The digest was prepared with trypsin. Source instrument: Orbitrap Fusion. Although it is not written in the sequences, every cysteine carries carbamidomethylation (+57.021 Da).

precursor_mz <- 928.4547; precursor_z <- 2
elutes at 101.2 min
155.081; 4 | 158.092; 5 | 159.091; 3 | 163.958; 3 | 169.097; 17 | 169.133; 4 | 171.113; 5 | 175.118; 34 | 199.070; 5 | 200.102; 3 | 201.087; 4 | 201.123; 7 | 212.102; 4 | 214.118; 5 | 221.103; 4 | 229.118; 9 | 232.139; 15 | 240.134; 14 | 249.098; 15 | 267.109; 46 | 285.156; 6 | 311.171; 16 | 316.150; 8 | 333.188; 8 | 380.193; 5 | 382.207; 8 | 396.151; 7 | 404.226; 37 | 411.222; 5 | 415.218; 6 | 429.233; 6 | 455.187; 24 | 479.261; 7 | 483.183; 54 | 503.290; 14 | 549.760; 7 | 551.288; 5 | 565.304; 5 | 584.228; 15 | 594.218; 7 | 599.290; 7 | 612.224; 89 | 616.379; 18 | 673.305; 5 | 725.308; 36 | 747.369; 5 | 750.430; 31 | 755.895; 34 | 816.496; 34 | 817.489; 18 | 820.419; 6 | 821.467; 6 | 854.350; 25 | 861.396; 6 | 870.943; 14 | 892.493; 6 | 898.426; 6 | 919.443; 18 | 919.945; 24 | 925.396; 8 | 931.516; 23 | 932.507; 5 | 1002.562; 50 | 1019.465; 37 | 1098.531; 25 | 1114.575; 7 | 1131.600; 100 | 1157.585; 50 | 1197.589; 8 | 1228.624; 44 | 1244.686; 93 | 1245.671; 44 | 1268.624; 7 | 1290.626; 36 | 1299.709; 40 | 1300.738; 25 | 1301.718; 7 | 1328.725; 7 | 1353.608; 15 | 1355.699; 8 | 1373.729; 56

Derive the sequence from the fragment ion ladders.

The precursor appears at m/z 928.4547 with charge 2+; its neutral mass is 1854.895 Da.

The y-ion series, read from the C-terminus, with a start of 19.018 (water plus a proton):
y1 175.118: +156.100 = R
y2 232.139: +57.021 = G
y3 333.188: +101.049 = T
y4 404.226: +71.038 = A
y5 503.290: +99.064 = V
y6 616.379: +113.089 = L/I
y8 816.496: +200.117 = perhaps L/I + S, or T + V (order unknown)
y9 931.516: +115.020 = D
y10 1002.562: +71.046 = A
y11 1131.600: +129.038 = E
y12 1244.686: +113.086 = L/I
y13 1373.729: +129.043 = E
The whole peptide (MH+) lies 482.17 above the last y ion, matching a gap (residues unknown)

b ions read from the N-terminal end; the starting point is a proton (1.007):
b? 483.183: +482.176 = a gap (residues unknown)
b? 612.224: +129.041 = E
b? 725.308: +113.084 = L/I
b? 854.350: +129.042 = E
b? 925.396: +71.046 = A
b? 1353.608: +428.212 = a gap (residues unknown)

Combined: [482.176]ELEAD[200.117]LVATGR. These steps give only the mass of each gap. L = Leu or Ile.

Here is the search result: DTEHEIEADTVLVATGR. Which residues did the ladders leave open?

- DTEH: calculated 482.176, observed 482.176
- TV: calculated 200.116, observed 200.117
The whole peptide comes to 1854.896 Da, against 1854.895 measured.

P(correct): 99%
Peak assignments:
158.092 → y(1)-NH3
171.113 → internal-VA
175.118 → y(1)
199.070 → b(2)-H2O
201.087 → internal-EA
201.123 → internal-TV
232.139 → y(2)
249.098 → internal-EH-H2O
267.109 → internal-EH
316.150 → internal-DTV
333.188 → y(3)
380.193 → internal-HEI
396.151 → internal-EHE
404.226 → y(4)
429.233 → internal-DTVL
455.187 → a(4)
483.183 → b(4)
503.290 → y(5)
584.228 → a(5)
594.218 → b(5)-H2O
612.224 → b(5)
616.379 → y(6)
725.308 → b(6)
755.895 → y(14)^2
816.496 → y(8)
820.419 → y(15)^2
854.350 → b(7)
870.943 → y(16)^2
919.443 → p-H2O^2
919.945 → p-NH3^2
925.396 → b(8)
931.516 → y(9)
1002.562 → y(10)
1114.575 → y(11)-NH3
1131.600 → y(11)
1244.686 → y(12)
1353.608 → b(12)
1355.699 → y(13)-H2O
1373.729 → y(13)